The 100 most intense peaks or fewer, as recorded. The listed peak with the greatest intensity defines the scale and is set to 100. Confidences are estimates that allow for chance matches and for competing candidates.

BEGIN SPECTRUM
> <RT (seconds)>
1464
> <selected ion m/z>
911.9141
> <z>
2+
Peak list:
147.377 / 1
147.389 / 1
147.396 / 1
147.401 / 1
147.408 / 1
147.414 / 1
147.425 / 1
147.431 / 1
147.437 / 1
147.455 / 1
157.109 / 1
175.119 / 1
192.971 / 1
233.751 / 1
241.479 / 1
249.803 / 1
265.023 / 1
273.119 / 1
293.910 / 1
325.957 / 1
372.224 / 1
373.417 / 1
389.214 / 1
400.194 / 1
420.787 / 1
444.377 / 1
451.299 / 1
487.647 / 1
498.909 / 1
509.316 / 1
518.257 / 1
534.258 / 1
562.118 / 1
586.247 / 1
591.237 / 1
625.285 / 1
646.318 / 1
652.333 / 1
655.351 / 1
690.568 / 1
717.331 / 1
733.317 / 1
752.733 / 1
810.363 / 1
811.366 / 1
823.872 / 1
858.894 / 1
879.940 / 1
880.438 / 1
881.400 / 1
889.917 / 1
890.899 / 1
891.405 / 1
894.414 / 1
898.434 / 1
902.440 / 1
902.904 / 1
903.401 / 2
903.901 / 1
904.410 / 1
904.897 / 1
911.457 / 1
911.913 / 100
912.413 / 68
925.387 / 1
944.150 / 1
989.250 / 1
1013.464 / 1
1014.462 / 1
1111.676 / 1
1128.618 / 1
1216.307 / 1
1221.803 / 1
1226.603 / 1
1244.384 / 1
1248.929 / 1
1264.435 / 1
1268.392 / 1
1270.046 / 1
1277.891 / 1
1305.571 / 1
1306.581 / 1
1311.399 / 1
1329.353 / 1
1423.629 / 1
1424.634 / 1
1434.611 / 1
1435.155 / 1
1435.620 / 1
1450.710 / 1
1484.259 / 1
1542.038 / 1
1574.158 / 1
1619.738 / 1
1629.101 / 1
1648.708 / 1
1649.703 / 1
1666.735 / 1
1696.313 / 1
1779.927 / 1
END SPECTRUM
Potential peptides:
1) RNEGVVGGEDYEEVDR | 99%
PTMs: none; Formula: C74H115N23O31; Matched intensity: 97%; Cleavages seen: 7 of 15
What each peak is:
m/z 175.119: y(1)
m/z 389.214: y(3)
m/z 518.257: y(4)
m/z 810.363: y(6)
m/z 925.387: y(7)
m/z 1423.629: y(13)
m/z 400.194: b(3)
m/z 655.351: b(6)
m/z 898.434: b(9)
m/z 1013.464: b(10)
m/z 1305.571: b(12)
m/z 1434.611: b(13)
m/z 1648.708: b(15)
m/z 157.109: y(1)-H2O
m/z 273.119: y(2)-NH3
m/z 902.904: p-H2O^2
m/z 903.401: p-NH3^2
m/z 911.913: p^2
m/z 811.366: y(6) 13C
m/z 903.901: p-NH3^2 13C
m/z 904.410: p-NH3^2 13C2
m/z 912.413: p^2 13C
m/z 1014.462: b(10) 13C
m/z 1306.581: b(12) 13C
m/z 1424.634: y(13) 13C
m/z 1435.620: b(13) 13C
m/z 1649.703: b(15) 13C

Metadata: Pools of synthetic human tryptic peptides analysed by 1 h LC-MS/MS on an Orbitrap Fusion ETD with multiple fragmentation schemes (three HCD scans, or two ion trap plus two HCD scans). Recorded for this sample: run type: standard. Fragmented by HCD. Material: synthetic peptides.